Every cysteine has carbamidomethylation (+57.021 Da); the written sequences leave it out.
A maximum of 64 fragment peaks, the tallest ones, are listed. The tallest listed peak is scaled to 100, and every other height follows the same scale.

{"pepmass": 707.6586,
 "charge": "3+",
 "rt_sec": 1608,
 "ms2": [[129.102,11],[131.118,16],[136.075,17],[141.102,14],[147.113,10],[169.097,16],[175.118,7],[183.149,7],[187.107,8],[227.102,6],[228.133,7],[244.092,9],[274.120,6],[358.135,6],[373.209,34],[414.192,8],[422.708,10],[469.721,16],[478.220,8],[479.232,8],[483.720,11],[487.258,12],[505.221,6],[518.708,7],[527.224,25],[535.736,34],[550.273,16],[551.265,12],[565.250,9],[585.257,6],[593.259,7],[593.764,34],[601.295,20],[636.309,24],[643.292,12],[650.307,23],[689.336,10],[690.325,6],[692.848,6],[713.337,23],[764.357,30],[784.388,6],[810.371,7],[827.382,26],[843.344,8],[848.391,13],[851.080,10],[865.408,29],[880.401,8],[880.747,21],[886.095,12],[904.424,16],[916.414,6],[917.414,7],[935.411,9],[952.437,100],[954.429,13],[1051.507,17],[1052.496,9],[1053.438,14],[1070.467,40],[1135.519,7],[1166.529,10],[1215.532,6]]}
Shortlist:
1. LNNHAYNQDVSTYNNPEK | 99%
Monoisotopic mass: 2119.9559 Da | Error: -0.9 ppm | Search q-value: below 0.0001 | Protein's organism: Dicentrarchus labrax
Ions assigned:
129.102 y1-18
136.075 imm Y
147.113 y1
187.107 y3^2
227.102 int. PE
228.133 b2
244.092 int. QD
358.135 int. NQD
373.209 y3
414.192 b7^2
478.220 b8^2
479.232 b4
487.258 y4
527.224 b9-17^2
535.736 b9^2
550.273 b5
601.295 y5
713.337 b6
764.357 y6
827.382 b7
848.391 y7-17
865.408 y7
935.411 y8-17
952.437 y8
1051.507 y9
1053.438 b9-17
1070.467 b9
1166.529 y10

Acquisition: Origin (species): Dicentrarchus labrax. The study characterises the serum proteome of European sea bass by shotgun proteomics and compares serum from fish vaccinated against red-spotted grouper nervous necrosis nodavirus (RGNNV) with serum from unvaccinated fish. Sample conditions: material: blood serum. The protein sample was treated with trypsin for digestion. The data come from Orbitrap Exploris 480.